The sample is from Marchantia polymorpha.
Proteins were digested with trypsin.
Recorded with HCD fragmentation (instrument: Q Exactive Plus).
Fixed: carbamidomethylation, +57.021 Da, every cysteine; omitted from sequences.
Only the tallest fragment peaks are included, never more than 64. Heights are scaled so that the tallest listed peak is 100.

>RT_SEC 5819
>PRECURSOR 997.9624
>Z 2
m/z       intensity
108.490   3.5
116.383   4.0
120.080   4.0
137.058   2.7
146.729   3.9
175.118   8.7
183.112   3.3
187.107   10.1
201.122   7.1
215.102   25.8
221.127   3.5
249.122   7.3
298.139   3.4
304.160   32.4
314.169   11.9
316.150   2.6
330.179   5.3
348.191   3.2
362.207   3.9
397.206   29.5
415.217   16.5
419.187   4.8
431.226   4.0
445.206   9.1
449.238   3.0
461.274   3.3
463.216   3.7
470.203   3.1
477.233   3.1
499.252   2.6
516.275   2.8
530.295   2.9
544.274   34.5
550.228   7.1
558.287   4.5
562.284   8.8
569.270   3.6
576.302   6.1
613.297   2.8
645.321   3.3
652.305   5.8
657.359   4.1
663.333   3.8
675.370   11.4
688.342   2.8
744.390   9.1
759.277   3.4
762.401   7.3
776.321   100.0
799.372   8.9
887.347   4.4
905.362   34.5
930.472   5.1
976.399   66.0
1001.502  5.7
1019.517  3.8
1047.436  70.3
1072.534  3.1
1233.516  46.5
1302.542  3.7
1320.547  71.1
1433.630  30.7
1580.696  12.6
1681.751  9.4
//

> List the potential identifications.
  DVVTFLSWAAEPEMDER: 0.99

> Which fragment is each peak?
[(120.080, "imm(F)"), (175.118, "y1"), (183.112, "int(VT-H2O)"), (187.107, "a2"), (201.122, "int(VT)"), (215.102, "b2"), (221.127, "int(TF-CO)"), (249.122, "int(TF)"), (298.139, "int(AEP)"), (304.160, "y2"), (314.169, "b3"), (330.179, "int(VTF-H2O)"), (348.191, "int(VTF)"), (362.207, "int(TFL)"), (397.206, "b4-H2O"), (415.217, "b4"), (419.187, "y3"), (449.238, "int(TFLS)"), (461.274, "int(VTFL)"), (544.274, "b5-H2O"), (550.228, "y4"), (562.284, "b5"), (657.359, "b6-H2O"), (675.370, "b6"), (744.390, "b7-H2O"), (762.401, "b7"), (776.321, "y6"), (887.347, "y7-H2O"), (905.362, "y7"), (930.472, "b8-H2O"), (976.399, "y8"), (1001.502, "b9-H2O"), (1019.517, "b9"), (1047.436, "y9"), (1072.534, "b10-H2O"), (1233.516, "y10"), (1302.542, "y11-H2O"), (1320.547, "y11"), (1433.630, "y12"), (1580.696, "y13"), (1681.751, "y14")]